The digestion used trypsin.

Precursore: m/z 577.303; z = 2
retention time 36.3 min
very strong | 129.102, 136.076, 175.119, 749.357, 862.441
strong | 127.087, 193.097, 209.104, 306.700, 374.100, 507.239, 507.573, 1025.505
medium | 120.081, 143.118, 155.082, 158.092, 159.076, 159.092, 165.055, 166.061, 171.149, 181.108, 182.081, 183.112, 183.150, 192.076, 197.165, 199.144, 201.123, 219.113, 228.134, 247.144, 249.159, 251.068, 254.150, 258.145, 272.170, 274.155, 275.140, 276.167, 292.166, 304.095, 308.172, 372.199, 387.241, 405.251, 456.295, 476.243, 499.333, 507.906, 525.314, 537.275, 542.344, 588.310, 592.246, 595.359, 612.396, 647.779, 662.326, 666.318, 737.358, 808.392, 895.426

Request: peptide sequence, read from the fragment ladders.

The uncharged mass of the precursor at m/z 577.303 (2+) is 1152.591 Da.

y series read C-terminus first; origin at water plus a proton (19.018):
y1 175.119: +156.101 = R
y 476.243: +301.124 = maybe D + W; order not shown
y 662.326: +186.083 = W
y 749.357: +87.031 = S
y 862.441: +113.084 = L/I
y 1025.505: +163.064 = Y
MH+ - last y ion: 128.09 = K

b ions read from the N-terminal end; the starting point is a proton (1.007):
b2 292.166: +291.159 = maybe K + Y; order not shown
b3 405.251: +113.085 = L/I

These singly charged ions give only part of the sequence: KYLSW[gap 301.124]R. L = Leu or Ile.

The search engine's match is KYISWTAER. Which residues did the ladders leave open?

301.124 = TAE (calculated 301.127)
The whole peptide comes to 1152.593 Da, against 1152.591 measured.

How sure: confident
Annotation: 175.119 y1 | 476.243 y4 | 662.326 y5 | 749.357 y6 | 862.441 y7 | 1025.505 y8 | 292.166 b2 | 405.251 b3 | 158.092 y1-17 | 274.155 b2-18 | 275.140 b2-17 | 387.241 b3-18 | 136.076 imm. Y | 159.092 imm. W
Apparently also in the isolation window: SGLSAAEAYQR (2+), giving 258.145 b3 | 537.275 y4 | 666.318 y5 | 737.358 y6 | 808.392 y7 | 895.426 y8